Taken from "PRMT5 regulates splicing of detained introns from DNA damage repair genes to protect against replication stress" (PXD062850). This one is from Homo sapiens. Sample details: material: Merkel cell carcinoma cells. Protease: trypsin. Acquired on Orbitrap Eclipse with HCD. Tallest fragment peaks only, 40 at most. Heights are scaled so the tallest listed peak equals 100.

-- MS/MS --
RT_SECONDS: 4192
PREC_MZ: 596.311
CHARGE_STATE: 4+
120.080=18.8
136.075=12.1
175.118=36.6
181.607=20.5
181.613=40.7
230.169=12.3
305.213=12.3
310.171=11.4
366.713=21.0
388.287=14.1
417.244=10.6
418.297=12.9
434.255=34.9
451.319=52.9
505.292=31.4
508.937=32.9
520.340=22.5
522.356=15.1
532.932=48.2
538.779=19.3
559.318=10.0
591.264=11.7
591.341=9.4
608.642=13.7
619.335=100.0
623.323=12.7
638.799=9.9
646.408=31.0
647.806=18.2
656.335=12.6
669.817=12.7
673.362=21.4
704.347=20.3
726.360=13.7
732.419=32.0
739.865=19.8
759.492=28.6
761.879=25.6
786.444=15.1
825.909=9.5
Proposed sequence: [TMTpro]-EANLQALIATGGDINAAIER with a calcium ion in place of two protons (+37.947 Da); the site is not settled
Assignment confidence: highly likely
Measured neutral mass: 2381.215 Da
What each peak is: y1 at 175.118, y3 at 417.244, y5 at 559.318, y6 at 673.362, y7 at 786.444, y13^2+ at 669.817, y14^2+ at 726.360, y15^2+ at 761.879, y16^2+ at 825.909, b1 at 434.255, b2 at 505.292, b3 at 619.335, b4 at 732.419, y6-NH3 at 656.335, a3 at 591.341, whole tag at 305.213